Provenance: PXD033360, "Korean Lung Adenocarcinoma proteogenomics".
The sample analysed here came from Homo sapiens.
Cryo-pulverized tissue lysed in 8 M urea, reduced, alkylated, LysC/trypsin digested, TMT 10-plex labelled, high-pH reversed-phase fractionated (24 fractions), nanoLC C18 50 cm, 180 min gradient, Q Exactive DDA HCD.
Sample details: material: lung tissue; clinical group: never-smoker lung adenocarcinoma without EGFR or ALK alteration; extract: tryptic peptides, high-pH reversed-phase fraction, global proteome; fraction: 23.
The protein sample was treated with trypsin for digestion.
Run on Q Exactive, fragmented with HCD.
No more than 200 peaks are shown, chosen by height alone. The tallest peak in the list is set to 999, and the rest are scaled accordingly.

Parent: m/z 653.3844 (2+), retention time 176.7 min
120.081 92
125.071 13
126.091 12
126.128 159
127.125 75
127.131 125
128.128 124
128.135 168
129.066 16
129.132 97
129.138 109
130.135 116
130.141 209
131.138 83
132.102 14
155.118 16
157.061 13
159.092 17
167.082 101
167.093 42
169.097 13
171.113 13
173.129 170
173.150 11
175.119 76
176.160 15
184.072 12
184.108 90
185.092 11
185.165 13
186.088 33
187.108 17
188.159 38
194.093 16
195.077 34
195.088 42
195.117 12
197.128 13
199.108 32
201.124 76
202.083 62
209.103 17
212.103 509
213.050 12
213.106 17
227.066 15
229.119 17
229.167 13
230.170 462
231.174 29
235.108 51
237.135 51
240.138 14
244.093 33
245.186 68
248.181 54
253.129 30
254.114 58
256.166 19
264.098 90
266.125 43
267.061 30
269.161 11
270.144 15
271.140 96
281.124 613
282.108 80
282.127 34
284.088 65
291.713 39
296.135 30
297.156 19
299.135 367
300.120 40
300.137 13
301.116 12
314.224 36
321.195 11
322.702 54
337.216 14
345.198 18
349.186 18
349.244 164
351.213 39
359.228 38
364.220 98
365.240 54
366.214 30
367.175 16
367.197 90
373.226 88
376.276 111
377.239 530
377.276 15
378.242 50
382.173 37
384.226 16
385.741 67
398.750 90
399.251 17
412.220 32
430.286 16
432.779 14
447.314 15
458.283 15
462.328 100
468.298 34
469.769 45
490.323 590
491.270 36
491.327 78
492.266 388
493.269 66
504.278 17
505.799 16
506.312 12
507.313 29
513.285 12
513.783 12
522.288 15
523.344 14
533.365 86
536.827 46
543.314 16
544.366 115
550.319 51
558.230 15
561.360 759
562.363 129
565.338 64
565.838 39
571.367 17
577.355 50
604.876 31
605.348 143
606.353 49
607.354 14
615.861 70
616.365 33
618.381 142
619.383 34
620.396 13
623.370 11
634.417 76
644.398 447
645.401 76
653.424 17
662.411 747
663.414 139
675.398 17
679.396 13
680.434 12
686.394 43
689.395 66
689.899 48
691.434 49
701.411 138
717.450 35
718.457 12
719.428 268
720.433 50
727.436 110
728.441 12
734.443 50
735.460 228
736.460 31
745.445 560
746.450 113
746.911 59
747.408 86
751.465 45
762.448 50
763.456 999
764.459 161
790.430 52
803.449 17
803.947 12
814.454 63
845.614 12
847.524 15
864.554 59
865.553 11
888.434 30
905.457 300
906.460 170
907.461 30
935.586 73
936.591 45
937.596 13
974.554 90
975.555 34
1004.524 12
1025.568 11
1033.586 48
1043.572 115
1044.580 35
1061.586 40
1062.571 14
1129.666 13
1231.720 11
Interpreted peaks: 132.102 -> y1 | 245.186 -> y2 | 543.314 -> y5 | 377.239 -> b1 | 490.323 -> b2 | 561.360 -> b3 | 662.411 -> b4 | 763.456 -> b5 | 974.554 -> b7 | 1061.586 -> b8 | 644.398 -> b4-H2O | 745.445 -> b5-H2O | 1043.572 -> b8-H2O | 349.244 -> a1 | 462.328 -> a2 | 533.365 -> a3 | 634.417 -> a4 | 735.460 -> a5 | 1033.586 -> a8 | 171.113 -> internal TP-CO | 173.129 -> internal SL-CO | 184.072 -> internal NS-H2O | 184.108 -> internal PN-CO | 199.108 -> internal TP | 201.124 -> internal SL | 202.083 -> internal NS | 212.103 -> internal PN | 281.124 -> internal PNS-H2O | 299.135 -> internal PNS | 412.220 -> internal PNSL | 120.081 -> F immonium | 230.170 -> intact tag | 126.128 -> reporter ion | 127.125 -> reporter ion | 127.131 -> reporter ion | 128.128 -> reporter ion | 128.135 -> reporter ion | 129.132 -> reporter ion | 129.138 -> reporter ion | 130.135 -> reporter ion | 130.141 -> reporter ion | 131.138 -> reporter ion | 213.106 -> internal PN 13C | 231.174 -> intact tag 13C | 282.127 -> internal PNS-H2O 13C | 300.137 -> internal PNS 13C | 378.242 -> b1 13C | 491.327 -> b2 13C | 562.363 -> b3 13C | 645.401 -> b4-H2O 13C | 663.414 -> b4 13C | 736.460 -> a5 13C | 746.450 -> b5-H2O 13C | 764.459 -> b5 13C | 975.555 -> b7 13C | 1044.580 -> b8-H2O 13C
Best match: (+229.16)-FLATTPNSLL
Posterior probability: 0.99
Elemental formula: C58[13C]4H101N12[15N]O17; Precursor mass error: -0.0 ppm; Share of listed intensity explained: 62%; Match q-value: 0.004; Measured neutral mass: 1304.754 Da; Residues whose order the peaks leave open: P6-N7